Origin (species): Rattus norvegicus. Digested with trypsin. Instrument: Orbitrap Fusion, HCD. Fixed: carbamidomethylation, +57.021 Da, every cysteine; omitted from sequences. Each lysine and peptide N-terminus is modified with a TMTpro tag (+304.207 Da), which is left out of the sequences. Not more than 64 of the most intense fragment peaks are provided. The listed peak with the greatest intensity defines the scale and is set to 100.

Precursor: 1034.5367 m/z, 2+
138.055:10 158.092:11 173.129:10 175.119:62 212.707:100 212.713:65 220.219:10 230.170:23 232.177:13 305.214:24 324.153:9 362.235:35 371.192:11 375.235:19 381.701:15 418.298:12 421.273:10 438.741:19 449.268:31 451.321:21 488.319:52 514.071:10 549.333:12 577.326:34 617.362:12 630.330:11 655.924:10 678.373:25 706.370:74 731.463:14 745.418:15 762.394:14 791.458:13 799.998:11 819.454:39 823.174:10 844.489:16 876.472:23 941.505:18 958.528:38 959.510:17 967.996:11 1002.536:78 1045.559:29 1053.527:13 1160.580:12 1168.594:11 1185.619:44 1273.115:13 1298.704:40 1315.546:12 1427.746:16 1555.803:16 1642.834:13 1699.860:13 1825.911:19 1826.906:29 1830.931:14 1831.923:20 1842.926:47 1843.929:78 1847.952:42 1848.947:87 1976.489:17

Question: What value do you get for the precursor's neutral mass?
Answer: With 1.00728 as the proton mass, (m/z − 1.00728) × 2 = 2067.059 Da.

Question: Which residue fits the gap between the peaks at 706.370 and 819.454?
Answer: The difference is 113.084, which corresponds to leucine or isoleucine (L/I), residue mass 113.084.

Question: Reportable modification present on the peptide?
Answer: Yes: oxidation on M7.

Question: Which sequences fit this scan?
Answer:
* GSQELGM(+15.99)SNVQELSLR (prob. 99%)

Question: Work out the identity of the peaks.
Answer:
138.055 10 ?
158.092 11 y(1)-NH3
173.129 10 ?
175.119 62 y(1)
212.707 100 ?
212.713 65 ?
220.219 10 ?
230.170 23 ?
232.177 13 ?
305.214 24 tag ion
324.153 9 ?
362.235 35 b(1)
371.192 11 int QEL
375.235 19 y(3)
381.701 15 ?
418.298 12 ?
421.273 10 a(2)
438.741 19 ?
449.268 31 b(2)
451.321 21 ?
488.319 52 y(4)
514.071 10 ?
549.333 12 a(3)
577.326 34 b(3)
617.362 12 y(5)
630.330 11 ?
655.924 10 ?
678.373 25 a(4)
706.370 74 b(4)
731.463 14 ?
745.418 15 y(6)
762.394 14 ?
791.458 13 a(5)
799.998 11 ?
819.454 39 b(5)
823.174 10 ?
844.489 16 y(7)
876.472 23 b(6)
941.505 18 y(8)-NH3
958.528 38 y(8)
959.510 17 b(7)-CH4SO
967.996 11 ?
1002.536 78 prec-CH4SO^2
1045.559 29 y(9)
1053.527 13 ?
1160.580 12 b(9)-CH4SO
1168.594 11 ?
1185.619 44 y(11)-CH4SO
1273.115 13 ?
1298.704 40 y(12)-CH4SO
1315.546 12 ?
1427.746 16 y(13)-CH4SO
1555.803 16 y(14)-CH4SO
1642.834 13 y(15)-CH4SO
1699.860 13 ?
1825.911 19 ?
1826.906 29 ?
1830.931 14 ?
1831.923 20 ?
1842.926 47 ?
1843.929 78 ?
1847.952 42 ?
1848.947 87 ?
1976.489 17 ?

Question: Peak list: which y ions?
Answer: y1, y3, y4, y5, y6, y7, y8 and y9.